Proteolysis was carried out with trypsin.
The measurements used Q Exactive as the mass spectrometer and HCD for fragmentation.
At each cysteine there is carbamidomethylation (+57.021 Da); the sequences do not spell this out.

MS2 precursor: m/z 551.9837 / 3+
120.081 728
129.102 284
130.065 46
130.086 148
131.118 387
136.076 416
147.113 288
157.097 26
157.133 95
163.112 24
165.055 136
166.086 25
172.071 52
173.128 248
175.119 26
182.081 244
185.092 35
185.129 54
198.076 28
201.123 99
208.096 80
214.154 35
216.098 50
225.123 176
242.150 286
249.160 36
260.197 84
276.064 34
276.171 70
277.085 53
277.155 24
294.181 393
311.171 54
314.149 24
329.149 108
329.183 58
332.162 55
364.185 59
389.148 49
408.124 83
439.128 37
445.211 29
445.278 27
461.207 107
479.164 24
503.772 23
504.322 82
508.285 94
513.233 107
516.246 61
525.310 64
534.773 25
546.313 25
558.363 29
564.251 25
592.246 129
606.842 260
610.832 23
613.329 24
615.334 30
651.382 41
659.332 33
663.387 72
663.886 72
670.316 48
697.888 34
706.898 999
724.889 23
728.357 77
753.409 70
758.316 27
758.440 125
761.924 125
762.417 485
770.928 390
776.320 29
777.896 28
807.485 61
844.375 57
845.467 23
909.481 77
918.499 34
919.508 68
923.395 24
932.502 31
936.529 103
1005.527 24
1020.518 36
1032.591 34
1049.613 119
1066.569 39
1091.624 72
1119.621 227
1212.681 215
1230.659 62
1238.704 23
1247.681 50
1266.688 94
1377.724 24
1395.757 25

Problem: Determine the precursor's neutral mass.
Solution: Applying (m/z − 1.00728) × 3 yields 1652.929 Da.

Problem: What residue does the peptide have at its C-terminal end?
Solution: Lysine, i.e. K.

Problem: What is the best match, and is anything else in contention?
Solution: IQSIYLERFPIFK (0.99)

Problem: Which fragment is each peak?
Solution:
706.898	y11(2+)
120.081	Imm-F
762.417	y12-17(2+)
136.076	Imm-Y
294.181	y2
770.928	y12(2+)
147.113	y1
242.150	b2
129.102	y1-18
606.842	y9(2+)
173.128	internal SI-28
1212.681	y9
225.123	b2-17
130.086	y1-17
761.924	y12-18(2+)
1049.613	y8
936.529	y7
201.123	internal SI
504.322	y4
663.886	y10(2+) iso1
663.387	y10(2+)
276.171	y2-18
919.508	y7-17
525.310	y8(2+)
1230.659	b10-17
807.485	y6
364.185	internal SIY
329.183	b3
311.171	b3-18
216.098	internal QS
1247.681	b10
651.382	y5
214.154	a2
697.888	y11-18(2+)
1032.591	y8-17
615.334	b10-18(2+)
1395.757	y11-17
546.313	parent-17(3+)
277.155	y2-17

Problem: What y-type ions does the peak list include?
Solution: y1, y2, y4, y5, y6, y7, y8, y9, y10, y11 and y12.